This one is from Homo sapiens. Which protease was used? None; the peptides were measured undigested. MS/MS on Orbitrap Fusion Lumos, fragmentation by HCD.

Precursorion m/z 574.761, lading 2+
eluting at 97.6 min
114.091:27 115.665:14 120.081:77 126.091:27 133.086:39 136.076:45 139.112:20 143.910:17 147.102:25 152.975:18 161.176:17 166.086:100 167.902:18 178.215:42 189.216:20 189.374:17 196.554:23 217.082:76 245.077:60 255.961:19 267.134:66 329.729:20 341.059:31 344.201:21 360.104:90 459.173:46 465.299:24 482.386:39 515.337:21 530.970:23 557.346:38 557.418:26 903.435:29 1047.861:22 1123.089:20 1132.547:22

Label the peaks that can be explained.
166.086 (y1 +F) | 267.134 (y2 +T) | 245.077 (b2 +DE) | 360.104 (b3 +D) | 459.173 (b4 +V) | 217.082 (a2) | 120.081 (Imm-F) | 136.076 (Imm-Y)

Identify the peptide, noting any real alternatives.
DEDVLFYTF (99%)